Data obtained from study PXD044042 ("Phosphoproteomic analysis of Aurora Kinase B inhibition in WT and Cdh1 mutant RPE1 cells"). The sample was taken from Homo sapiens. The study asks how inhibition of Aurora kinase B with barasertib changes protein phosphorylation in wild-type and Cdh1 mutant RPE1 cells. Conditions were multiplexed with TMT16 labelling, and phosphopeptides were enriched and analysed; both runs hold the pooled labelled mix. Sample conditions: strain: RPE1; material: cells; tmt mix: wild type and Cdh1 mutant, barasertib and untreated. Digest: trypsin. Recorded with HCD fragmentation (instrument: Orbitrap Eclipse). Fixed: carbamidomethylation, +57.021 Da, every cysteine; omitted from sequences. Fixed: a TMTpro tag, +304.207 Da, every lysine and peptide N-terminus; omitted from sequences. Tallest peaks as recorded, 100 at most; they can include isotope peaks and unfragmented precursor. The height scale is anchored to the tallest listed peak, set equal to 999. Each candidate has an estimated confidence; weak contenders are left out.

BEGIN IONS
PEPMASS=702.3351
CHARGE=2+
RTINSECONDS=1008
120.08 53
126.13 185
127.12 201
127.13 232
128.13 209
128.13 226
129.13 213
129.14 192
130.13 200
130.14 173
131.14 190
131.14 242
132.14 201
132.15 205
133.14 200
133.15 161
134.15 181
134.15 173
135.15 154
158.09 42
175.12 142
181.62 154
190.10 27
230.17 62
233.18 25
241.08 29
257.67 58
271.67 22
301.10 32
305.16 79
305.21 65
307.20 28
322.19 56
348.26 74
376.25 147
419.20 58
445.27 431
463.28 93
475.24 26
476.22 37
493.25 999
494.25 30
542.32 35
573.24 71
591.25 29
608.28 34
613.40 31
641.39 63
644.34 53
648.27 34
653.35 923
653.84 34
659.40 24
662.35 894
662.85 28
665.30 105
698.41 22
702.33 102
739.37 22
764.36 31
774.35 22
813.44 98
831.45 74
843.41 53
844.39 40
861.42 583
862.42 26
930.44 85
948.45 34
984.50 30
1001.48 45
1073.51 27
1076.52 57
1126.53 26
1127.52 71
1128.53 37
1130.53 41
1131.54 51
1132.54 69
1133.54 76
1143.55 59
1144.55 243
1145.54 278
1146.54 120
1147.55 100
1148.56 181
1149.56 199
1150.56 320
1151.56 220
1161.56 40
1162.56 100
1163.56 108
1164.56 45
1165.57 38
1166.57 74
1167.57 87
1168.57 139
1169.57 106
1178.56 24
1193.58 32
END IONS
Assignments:
| m/z | ion |
|---|---|
| 175.12 | y1 |
| 322.19 | y2 |
| 493.25 | y4 |
| 608.28 | y5 |
| 665.30 | y6 |
| 764.36 | y7 |
| 861.42 | y8 |
| 376.25 | b1 |
| 739.37 | b4 |
| 158.09 | y1-17 |
| 305.16 | y2-17 |
| 419.20 | y3-17 |
| 475.24 | y4-18 |
| 476.22 | y4-17 |
| 591.25 | y5-17 |
| 648.27 | y6-17 |
| 843.41 | y8-18 |
| 844.39 | y8-17 |
| 930.44 | y9-98 |
| 445.27 | b2-98 |
| 542.32 | b3-98 |
| 641.39 | b4-98 |
| 698.41 | b5-98 |
| 813.44 | b6-98 |
| 984.50 | b8-98 |
| 348.26 | a1 |
| 653.35 | precursor-98^2+ |
| 702.33 | precursor^2+ |
| 120.08 | immonium F |
| 305.21 | whole tag |
| 126.13 | reporter ion |
| 127.12 | reporter ion |
| 127.13 | reporter ion |
| 128.13 | reporter ion |
| 128.13 | reporter ion |
| 129.13 | reporter ion |
| 129.14 | reporter ion |
| 130.13 | reporter ion |
| 130.14 | reporter ion |
| 131.14 | reporter ion |
| 131.14 | reporter ion |
| 132.14 | reporter ion |
| 132.15 | reporter ion |
| 133.14 | reporter ion |
| 133.15 | reporter ion |
| 134.15 | reporter ion |
| 134.15 | reporter ion |
| 135.15 | reporter ion |
| 494.25 | y4 13C |
| 653.84 | precursor-98^2+ 13C |
| 862.42 | y8 13C |
Proposed sequence: AS(ph)PVGDGNFR 99%
Mods: phosphorylation on S2 | Calculated monoisotopic mass: 1402.6567 Da | Precursor mass error: -0.7 ppm | Bonds covered: 8 of 9 | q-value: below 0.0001 | Observed mass: 1402.656 Da | Order taken from the database: G7-N8